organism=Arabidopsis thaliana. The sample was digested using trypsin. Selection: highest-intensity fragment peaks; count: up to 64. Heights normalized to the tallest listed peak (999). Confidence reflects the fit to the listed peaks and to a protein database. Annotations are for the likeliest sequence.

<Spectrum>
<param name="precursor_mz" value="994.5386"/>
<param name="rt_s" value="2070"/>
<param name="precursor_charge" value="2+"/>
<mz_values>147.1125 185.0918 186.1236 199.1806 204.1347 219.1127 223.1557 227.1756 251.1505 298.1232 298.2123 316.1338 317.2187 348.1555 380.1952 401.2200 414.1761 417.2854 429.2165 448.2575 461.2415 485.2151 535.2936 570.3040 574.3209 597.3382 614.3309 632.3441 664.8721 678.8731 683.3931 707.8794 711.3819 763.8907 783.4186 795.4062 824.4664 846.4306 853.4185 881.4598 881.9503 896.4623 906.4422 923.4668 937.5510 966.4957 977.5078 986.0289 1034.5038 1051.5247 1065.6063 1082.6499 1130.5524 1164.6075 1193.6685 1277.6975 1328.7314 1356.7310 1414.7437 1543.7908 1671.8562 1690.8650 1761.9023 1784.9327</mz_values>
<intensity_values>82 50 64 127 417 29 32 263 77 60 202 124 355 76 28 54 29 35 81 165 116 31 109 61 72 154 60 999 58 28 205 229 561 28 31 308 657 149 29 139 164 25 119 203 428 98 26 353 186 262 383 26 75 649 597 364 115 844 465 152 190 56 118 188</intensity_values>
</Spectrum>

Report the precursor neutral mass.
Result 1987.063 Da; calc: (m/z − 1.00728) × 2.

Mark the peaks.
* 147.1125 = y1
* 204.1347 = y2
* 317.2187 = y3
* 448.2575 = y4
* 535.2936 = y5
* 632.3441 = y6
* 795.4062 = y7
* 923.4668 = y8
* 1051.5247 = y9
* 1164.6075 = y10
* 1277.6975 = y11
* 1414.7437 = y12
* 707.8794 = y12++
* 1543.7908 = y13
* 1690.8650 = y14
* 1761.9023 = y15
* 881.4598 = y15++
* 227.1756 = b2
* 298.2123 = b3
* 574.3209 = b5
* 711.3819 = b6
* 824.4664 = b7
* 937.5510 = b8
* 1065.6063 = b9
* 1193.6685 = b10
* 597.3382 = b10++
* 1356.7310 = b11
* 678.8731 = b11++
* 1671.8562 = b14
* 1784.9327 = b15
* 186.1236 = y2-H2O
* 614.3309 = y6-H2O
* 906.4422 = y8-NH3
* 1034.5038 = y9-NH3
* 763.8907 = y13-NH3++
* 199.1806 = a2
* 1328.7314 = a11
* 986.0289 = p-NH3++
* 185.0918 = internal PS
* 219.1127 = internal AF
* 223.1557 = internal HL-CO
* 251.1505 = internal HL
* 298.1232 = internal PSM-H2O
* 316.1338 = internal PSM
* 348.1555 = internal AFE
* 380.1952 = internal EHL
* 414.1761 = internal FEH
* 429.2165 = internal PSML
* 461.2415 = internal LAFE
* 485.2151 = internal AFEH

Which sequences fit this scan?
{"ILAFEHLLQQYPSMLGK": "99%"}

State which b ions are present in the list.
b2, b3, b5, b6, b7, b8, b9, b10, b11, b14 and b15.

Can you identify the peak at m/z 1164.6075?
m/z 1164.6075, ion y10, the last 10 residues (LQQYPSMLGK), charge 1+.

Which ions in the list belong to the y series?
y1, y2, y3, y4, y5, y6, y7, y8, y9, y10, y11, y12, y13, y14 and y15.